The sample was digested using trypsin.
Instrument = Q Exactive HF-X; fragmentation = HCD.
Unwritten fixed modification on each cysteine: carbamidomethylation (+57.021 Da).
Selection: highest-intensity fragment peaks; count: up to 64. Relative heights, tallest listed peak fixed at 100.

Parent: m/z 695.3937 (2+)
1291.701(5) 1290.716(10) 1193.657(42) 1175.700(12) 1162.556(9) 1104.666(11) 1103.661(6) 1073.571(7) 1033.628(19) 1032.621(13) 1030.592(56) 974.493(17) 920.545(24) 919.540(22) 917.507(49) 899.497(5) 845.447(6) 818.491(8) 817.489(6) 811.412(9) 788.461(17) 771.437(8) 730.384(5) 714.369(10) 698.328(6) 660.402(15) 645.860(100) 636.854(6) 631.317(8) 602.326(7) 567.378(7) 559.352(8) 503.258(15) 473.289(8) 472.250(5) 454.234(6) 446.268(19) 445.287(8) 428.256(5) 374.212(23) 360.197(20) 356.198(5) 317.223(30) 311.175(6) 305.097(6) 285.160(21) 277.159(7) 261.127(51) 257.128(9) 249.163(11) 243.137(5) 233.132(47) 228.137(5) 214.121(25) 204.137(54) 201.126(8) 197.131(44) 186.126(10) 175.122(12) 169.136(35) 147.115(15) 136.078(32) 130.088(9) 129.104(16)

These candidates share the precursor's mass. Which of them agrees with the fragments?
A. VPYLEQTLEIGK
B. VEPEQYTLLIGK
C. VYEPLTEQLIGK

A, that is, VPYLEQTLEIGK. b and y ions matched to peaks: 17 for A, 6 for B and 8 for C.

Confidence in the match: 99%
Assigned peaks:
mz,ion
129.104,y1-18
130.088,y1-17
136.078,immonium Y
147.115,y1
169.136,a2
186.126,y2-18
197.131,b2
204.137,y2
233.132,int(PY-28)
243.137,int(LE)
249.163,int(YL-28)
261.127,int(PY)
277.159,int(YL)
317.223,y3
360.197,b3
374.212,int(PYL)
428.256,y4-18
446.268,y4
472.250,int(LEQT)
503.258,int(PYLE)
559.352,y5
602.326,b5
631.317,int(PYLEQ)
636.854,y11-18^2
645.860,y11^2
660.402,y6
730.384,b6
771.437,y7-17
788.461,y7
899.497,y8-18
917.507,y8
1030.592,y9
1073.571,b9
1193.657,y10
1290.716,y11
Probable second peptide in the scan: AGVSTYLSGEMFK (2+, m/z 695.35): b3 228.137, y6 698.328, y7 811.412, y10 1162.556